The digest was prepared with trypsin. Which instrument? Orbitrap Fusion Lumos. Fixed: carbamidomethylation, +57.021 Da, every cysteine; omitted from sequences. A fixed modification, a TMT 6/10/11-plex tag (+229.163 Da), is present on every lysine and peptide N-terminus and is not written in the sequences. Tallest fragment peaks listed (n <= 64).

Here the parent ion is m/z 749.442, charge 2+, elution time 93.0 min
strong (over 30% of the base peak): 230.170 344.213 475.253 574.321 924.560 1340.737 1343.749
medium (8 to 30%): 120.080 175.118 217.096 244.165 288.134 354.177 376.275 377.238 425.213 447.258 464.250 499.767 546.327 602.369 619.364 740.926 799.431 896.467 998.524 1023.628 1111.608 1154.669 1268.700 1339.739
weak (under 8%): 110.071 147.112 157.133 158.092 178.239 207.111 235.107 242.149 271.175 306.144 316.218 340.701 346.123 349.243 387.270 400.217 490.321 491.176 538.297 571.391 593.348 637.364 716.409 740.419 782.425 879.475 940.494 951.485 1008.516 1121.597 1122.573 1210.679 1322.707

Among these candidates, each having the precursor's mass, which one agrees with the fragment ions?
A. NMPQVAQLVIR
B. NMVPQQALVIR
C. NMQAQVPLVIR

B, peptide NMVPQQALVIR. The b and y ion matches total 10 for A, 13 for B and 9 for C.

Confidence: 99%
Matched peaks: y1-17 (158.092); y1 (175.118); intact tag (230.170); y2-17 (271.175); a1 (316.218); b1 (344.213); internal PQQ (354.177); y3 (387.270); internal PQQA (425.213); a2 (447.258); b2 (475.253); internal PQQAL (538.297); a3 (546.327); y5 (571.391); b3 (574.321); internal PQQALV (637.364); precursor-17^2 (740.926); b5 (799.431); y8 (924.560); b7 (998.524); y9 (1023.628); b8 (1111.608); y10 (1154.669); b9 (1210.679)